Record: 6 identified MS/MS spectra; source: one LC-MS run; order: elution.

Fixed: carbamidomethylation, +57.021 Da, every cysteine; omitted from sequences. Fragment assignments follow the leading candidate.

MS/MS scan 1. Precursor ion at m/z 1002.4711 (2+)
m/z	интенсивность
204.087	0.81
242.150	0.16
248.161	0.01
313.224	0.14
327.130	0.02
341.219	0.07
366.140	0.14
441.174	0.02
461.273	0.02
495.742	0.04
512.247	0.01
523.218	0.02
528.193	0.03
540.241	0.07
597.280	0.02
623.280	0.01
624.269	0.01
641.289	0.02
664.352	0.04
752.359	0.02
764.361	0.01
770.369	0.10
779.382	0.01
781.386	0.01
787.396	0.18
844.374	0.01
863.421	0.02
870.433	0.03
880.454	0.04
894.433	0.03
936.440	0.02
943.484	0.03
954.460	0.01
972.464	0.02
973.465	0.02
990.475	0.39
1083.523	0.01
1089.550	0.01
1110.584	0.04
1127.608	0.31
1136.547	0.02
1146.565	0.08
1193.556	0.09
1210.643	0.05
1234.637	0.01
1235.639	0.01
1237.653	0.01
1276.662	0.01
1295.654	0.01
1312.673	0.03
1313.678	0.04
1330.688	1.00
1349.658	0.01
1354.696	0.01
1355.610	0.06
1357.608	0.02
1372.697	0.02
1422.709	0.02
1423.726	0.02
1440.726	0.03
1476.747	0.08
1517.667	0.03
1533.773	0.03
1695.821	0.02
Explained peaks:
248.161  y(2)+ +TK
461.273  y(4)+ +NV
787.396  y(7)+ +PND
943.484  y(9)+ +GV
242.150  b(3)+ +AIG
341.219  b(4)+ +V
781.386  b(8)+
880.454  b(9)+ +V
770.369  y(7)-NH3+
764.361  b(8)-NH3+
863.421  b(9)-NH3+
313.224  a(4)+
204.087  HexNAc
366.140  HexHexNAc
528.193  Hex2HexNAc
1127.608  Y0+
1330.688  Y1+
1476.747  Y1+Fuc+
1533.773  Y2+
1695.821  Y3+
327.130  internal PND
441.174  internal PNDN
540.241  internal PNDNV
641.289  internal PNDNVT
Suggested sequence: AIGVPNDN(+876.32)VTK
Match probability: 0.90
Runners-up: none close
Theoretical neutral mass: 2002.9205 Da

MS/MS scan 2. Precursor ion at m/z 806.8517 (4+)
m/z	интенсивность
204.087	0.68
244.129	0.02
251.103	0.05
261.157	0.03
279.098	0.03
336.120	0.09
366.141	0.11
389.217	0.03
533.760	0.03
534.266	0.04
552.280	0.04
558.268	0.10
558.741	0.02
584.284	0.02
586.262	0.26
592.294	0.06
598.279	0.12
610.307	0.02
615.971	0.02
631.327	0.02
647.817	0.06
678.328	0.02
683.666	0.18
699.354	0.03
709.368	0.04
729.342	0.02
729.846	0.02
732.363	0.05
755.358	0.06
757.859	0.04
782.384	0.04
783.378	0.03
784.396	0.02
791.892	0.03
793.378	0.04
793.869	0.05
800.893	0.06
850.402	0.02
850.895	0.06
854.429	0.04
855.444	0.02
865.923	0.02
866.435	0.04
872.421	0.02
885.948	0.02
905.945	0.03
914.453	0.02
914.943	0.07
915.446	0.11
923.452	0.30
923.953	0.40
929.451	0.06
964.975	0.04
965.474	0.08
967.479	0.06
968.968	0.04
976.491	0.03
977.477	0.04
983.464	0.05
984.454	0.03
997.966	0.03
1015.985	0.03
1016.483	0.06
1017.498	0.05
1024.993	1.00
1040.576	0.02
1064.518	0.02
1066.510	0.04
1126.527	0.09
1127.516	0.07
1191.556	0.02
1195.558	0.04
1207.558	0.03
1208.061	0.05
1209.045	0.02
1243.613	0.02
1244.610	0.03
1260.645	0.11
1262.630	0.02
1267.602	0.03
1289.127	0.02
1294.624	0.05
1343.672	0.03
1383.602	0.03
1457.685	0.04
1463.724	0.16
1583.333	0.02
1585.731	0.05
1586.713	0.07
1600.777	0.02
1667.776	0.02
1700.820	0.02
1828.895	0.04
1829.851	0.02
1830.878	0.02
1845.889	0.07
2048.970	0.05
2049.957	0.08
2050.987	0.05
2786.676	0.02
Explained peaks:
261.157  y(2)+ +NK
389.217  y(4)+ +GA
552.280  y(5)+ +Y
1064.518  y(9)+
1260.645  y(11)+ +PV
699.354  y(12)++ +H
784.396  y(14)++ +GL
279.098  b(2)+ +DY
336.120  b(3)+ +G
586.262  b(5)+ +LH
782.384  b(7)+ +PV
929.451  b(8)+ +F
1066.510  b(9)+ +H
533.760  b(9)++
1195.558  b(10)+ +E
598.279  b(10)++
1294.624  b(11)+ +V
647.817  b(11)++
1457.685  b(12)+ +Y
729.342  b(12)++
757.859  b(13)++ +G
1585.731  b(14)+ +A
793.378  b(14)++
850.402  b(15)++ +N
244.129  y(2)-NH3+
1243.613  y(11)-NH3+
251.103  a(2)+
558.268  a(5)+
204.087  HexNAc
366.141  HexHexNAc
615.971  Y0+++
683.666  Y1+++
923.452  Y0++
1024.993  Y1++
1126.527  Y2++
1207.558  Y3++
1845.889  Y0+
2048.970  Y1+
709.368  internal PVFHEV
729.846  b(12)++ iso1
923.953  Y0++ iso1
1208.061  Y3++ iso1
1244.610  y(11)-NH3+ iso1
2049.957  Y1+ iso1
Suggested sequence: DYGLHPVFHEVYGAN(+1378.48)K
Match probability: 0.90
Runners-up: none close
Theoretical neutral mass: 3223.3603 Da
Protein's organism: Galleria mellonella

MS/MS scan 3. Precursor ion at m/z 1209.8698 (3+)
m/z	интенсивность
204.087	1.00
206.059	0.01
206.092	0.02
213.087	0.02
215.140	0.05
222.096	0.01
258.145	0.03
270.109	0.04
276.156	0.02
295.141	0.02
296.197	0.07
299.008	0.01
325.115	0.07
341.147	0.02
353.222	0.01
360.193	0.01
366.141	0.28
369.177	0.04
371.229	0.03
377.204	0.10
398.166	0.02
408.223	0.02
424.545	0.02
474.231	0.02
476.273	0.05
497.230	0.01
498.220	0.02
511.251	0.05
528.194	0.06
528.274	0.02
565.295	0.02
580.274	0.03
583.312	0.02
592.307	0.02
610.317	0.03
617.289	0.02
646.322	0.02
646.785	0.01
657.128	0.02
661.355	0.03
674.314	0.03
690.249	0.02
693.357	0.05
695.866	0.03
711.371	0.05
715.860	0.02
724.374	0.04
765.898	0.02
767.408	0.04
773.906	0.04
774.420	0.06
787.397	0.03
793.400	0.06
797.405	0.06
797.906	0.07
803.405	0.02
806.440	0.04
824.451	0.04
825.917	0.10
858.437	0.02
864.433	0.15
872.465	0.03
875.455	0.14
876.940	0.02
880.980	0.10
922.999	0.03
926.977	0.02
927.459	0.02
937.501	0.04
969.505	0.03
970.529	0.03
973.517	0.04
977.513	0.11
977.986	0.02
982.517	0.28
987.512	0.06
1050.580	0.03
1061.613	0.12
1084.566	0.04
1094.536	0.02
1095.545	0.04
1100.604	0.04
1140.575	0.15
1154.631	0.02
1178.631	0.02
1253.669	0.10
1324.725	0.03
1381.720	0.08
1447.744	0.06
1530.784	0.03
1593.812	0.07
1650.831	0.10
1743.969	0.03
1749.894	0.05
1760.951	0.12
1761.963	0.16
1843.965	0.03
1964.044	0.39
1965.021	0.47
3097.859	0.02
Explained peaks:
276.156  y(2)+ +EK
377.204  y(3)+ +T
476.273  y(4)+ +V
661.355  y(6)+ +AN
937.501  y(8)+ +YI
1050.580  y(9)+ +L
1178.631  y(11)+ +GA
695.866  y(13)++ +PD
1447.744  y(14)+ +G
724.374  y(14)++
773.906  y(15)++ +V
215.140  b(2)+ +IT
371.229  b(4)+ +VG
583.312  b(6)+ +PD
711.371  b(8)+ +GA
824.451  b(9)+ +L
987.512  b(10)+ +Y
1100.604  b(11)+ +I
258.145  y(2)-H2O+
715.860  y(14)-NH3++
296.197  b(3)-H2O+
353.222  b(4)-H2O+
565.295  b(6)-H2O+
693.357  b(8)-H2O+
806.440  b(9)-H2O+
969.505  b(10)-H2O+
204.087  HexNAc
366.141  HexHexNAc
528.194  Hex2HexNAc
880.980  Y0++
982.517  Y1++
1760.951  Y0+
1964.044  Y1+
213.087  internal PD
270.109  internal GPD
341.147  internal PDGA
369.177  internal VGPD
1761.963  Y0+ iso1
Suggested sequence: ITVGPDGALYIAN(+1864.63)VTEK isolated at M+2
Match probability: 0.90
Runners-up: none close
Theoretical neutral mass: 3624.5698 Da

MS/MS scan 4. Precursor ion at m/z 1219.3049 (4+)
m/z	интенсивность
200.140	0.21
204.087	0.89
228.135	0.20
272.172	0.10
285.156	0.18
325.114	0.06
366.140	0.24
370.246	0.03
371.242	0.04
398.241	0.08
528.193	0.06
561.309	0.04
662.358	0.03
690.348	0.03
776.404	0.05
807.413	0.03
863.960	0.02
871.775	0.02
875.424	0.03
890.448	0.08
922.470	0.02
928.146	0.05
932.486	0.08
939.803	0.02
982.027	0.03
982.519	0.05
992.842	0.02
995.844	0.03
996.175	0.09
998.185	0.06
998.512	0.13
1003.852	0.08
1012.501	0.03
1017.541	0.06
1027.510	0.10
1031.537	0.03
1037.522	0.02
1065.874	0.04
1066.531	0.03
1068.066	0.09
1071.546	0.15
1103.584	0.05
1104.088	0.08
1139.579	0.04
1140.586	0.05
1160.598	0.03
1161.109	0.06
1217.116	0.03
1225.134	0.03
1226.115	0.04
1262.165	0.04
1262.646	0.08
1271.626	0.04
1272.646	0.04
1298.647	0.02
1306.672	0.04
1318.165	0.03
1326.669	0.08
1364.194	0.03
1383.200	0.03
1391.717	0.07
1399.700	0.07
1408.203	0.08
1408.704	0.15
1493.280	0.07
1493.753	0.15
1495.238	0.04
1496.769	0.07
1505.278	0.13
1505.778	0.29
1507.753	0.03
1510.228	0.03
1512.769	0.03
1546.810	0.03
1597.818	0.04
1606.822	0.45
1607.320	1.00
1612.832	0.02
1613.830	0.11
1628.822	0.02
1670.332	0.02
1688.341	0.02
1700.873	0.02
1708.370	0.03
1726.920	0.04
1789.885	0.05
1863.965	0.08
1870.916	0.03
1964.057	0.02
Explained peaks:
272.172  y(2)+ +PR
371.242  y(3)+ +V
662.358  y(5)+ +YQ
776.404  y(6)+ +N
890.448  y(7)+ +N
1027.510  y(8)+ +H
1140.586  y(9)+ +L
1271.626  y(10)+ +M
1399.700  y(11)+ +Q
1512.769  y(12)+ +I
1613.830  y(13)+ +T
807.413  y(13)++
1726.920  y(14)+ +L
863.960  y(14)++
1863.965  y(15)+ +H
932.486  y(15)++
982.027  y(16)++ +V
1017.541  y(17)++ +A
1068.066  y(18)++ +T
1103.584  y(19)++ +A
1160.598  y(20)++ +N
1225.134  y(21)++ +E
1306.672  y(22)++ +Y
1391.717  y(24)++ +GL
928.146  y(24)+++
228.135  b(2)+ +NI
285.156  b(3)+ +G
398.241  b(4)+ +L
561.309  b(5)+ +Y
690.348  b(6)+ +E
875.424  b(8)+ +NA
1383.200  y(24)-NH3++
200.140  a(2)+
370.246  a(4)+
204.087  HexNAc
366.140  HexHexNAc
528.193  Hex2HexNAc
1003.852  Y0+++
1071.546  Y1+++
1505.278  Y0++
1606.822  Y1++
1708.370  Y2++
1104.088  y(19)++ iso1
1161.109  y(20)++ iso1
1505.778  Y0++ iso1
1607.320  Y1++ iso1
Suggested sequence: NIGLYEN(+1864.63)ATAVHLTIQMLHNNYQVPR
Match probability: 0.90
Runners-up: none close
Theoretical neutral mass: 4873.1632 Da

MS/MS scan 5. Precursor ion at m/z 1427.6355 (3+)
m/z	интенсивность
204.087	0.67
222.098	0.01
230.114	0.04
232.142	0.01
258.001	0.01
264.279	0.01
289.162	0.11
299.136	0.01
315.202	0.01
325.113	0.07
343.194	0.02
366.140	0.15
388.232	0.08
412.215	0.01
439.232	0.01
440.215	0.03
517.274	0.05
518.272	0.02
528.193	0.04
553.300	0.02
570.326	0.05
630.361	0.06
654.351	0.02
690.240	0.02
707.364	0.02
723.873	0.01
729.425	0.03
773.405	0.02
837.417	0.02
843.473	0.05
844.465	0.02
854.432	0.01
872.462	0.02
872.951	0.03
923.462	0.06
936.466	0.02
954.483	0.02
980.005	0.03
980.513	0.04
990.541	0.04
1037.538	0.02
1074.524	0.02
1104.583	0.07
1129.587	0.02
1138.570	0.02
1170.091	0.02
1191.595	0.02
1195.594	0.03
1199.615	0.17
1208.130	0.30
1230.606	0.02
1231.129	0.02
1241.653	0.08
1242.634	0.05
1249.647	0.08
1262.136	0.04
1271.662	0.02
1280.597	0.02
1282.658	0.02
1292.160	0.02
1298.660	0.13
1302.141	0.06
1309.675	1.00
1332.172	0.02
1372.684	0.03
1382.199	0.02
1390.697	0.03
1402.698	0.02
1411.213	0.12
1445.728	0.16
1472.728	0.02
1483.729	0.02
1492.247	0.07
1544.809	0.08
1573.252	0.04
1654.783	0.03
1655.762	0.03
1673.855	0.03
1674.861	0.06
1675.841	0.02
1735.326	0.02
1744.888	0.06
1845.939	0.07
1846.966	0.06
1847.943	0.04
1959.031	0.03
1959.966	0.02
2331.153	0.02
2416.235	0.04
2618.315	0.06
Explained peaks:
232.142  y(2)+ +GR
289.162  y(3)+ +G
388.232  y(4)+ +V
517.274  y(5)+ +E
630.361  y(6)+ +L
729.425  y(7)+ +V
843.473  y(8)+ +N
990.541  y(9)+ +F
1104.583  y(10)+ +N
1241.653  y(11)+ +H
1298.660  y(12)+ +G
1445.728  y(13)+ +F
1544.809  y(14)+ +V
1673.855  y(15)+ +E
837.417  y(15)++
1744.888  y(16)+ +A
872.951  y(16)++
1845.939  y(17)+ +T
923.462  y(17)++
1959.031  y(18)+ +L
980.005  y(18)++
230.114  b(3)+ +SAA
343.194  b(4)+ +L
570.326  b(6)+ +NL
439.232  b(5)-H2O+
440.215  b(5)-NH3+
553.300  b(6)-NH3+
654.351  b(7)-NH3+
854.432  b(9)-NH3+
315.202  a(4)+
204.087  HexNAc
366.140  HexHexNAc
528.193  Hex2HexNAc
1208.130  Y0++
1309.675  Y1++
1411.213  Y2++
1492.247  Y3++
1573.252  Y4++
2618.315  Y1+
980.513  y(18)++ iso1
1674.861  y(15)+ iso1
Suggested sequence: SAALN(+1864.63)LTAEVFGHNFNVLEVGGR isolated at M+1
Match probability: 0.90
Runners-up: none close
Theoretical neutral mass: 4278.8684 Da
Protein's organism: Galleria mellonella

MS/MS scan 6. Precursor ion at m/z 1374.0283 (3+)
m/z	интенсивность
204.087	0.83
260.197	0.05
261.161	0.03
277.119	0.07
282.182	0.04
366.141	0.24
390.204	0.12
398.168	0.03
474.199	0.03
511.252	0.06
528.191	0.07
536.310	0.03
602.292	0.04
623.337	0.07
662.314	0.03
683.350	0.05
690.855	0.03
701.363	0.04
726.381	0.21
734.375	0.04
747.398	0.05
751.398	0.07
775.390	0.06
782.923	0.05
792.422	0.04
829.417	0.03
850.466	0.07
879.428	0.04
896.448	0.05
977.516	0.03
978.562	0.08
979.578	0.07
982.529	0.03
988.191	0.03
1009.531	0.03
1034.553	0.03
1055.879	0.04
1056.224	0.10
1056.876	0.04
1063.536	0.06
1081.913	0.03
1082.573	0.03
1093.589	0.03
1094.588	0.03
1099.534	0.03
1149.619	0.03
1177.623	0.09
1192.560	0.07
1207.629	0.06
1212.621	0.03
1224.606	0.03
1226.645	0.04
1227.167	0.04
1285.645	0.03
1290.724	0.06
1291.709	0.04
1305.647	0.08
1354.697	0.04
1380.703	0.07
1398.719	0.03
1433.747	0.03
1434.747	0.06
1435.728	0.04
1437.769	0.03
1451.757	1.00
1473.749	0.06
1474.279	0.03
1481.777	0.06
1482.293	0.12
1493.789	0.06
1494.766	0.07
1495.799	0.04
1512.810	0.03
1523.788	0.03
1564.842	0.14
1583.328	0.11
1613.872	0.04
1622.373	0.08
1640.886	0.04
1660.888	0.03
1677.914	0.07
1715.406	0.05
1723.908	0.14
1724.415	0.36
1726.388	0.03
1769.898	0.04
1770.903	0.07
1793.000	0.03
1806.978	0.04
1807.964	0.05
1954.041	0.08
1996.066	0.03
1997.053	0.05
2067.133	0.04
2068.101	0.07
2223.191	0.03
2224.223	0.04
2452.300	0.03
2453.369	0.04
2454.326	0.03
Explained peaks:
260.197  y(2)+ +LK
536.310  y(4)+ +FE
623.337  y(5)+ +S
751.398  y(6)+ +Q
850.466  y(7)+ +V
978.562  y(8)+ +K
1093.589  y(9)+ +D
1207.629  y(10)+ +N
1354.697  y(11)+ +F
1451.757  y(12)+ +P
726.381  y(12)++
1564.842  y(13)+ +L
782.923  y(13)++
1677.914  y(14)+ +L
1806.978  y(15)+ +E
1954.041  y(16)+ +F
977.516  y(16)++
2067.133  y(17)+ +I
2223.191  y(19)+ +GV
2452.300  y(21)+ +TQ
1226.645  y(21)++
1481.777  y(26)++
988.191  y(26)+++
282.182  b(3)+ +API
792.422  b(8)+
1177.623  b(12)+
1290.724  b(13)+ +I
1437.769  b(14)+ +F
1793.000  b(17)+ +ELL
734.375  y(6)-NH3+
1433.747  y(12)-H2O+
1434.747  y(12)-NH3+
1660.888  y(14)-NH3+
662.314  b(7)-NH3+
775.390  b(8)-NH3+
204.087  HexNAc
366.141  HexHexNAc
528.191  Hex2HexNAc
1081.913  Y0+++
1149.619  Y1+++
1622.373  Y0++
1723.908  Y1++
261.161  internal IF
277.119  internal FE
390.204  internal IFE
398.168  internal PEGN
474.199  internal PFND
511.252  internal PEGNI
602.292  internal PFNDK
701.363  internal PFNDKV
1094.588  y(9)+ iso1
1724.415  Y1++ iso1
Suggested sequence: APIPEGNITQGVIFELLPFNDKVQSFELK, glycosylated (about 876 Da of glycan, composition uncertain)
Match probability: 0.90
Runners-up: none close

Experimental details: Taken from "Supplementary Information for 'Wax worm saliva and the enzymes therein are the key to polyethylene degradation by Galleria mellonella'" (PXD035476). Material from Galleria mellonella was analysed. The sample: material: saliva; time: larva; medium: beeswax. The proteins were cleaved with trypsin. Instrument for these spectra: Q Exactive HF.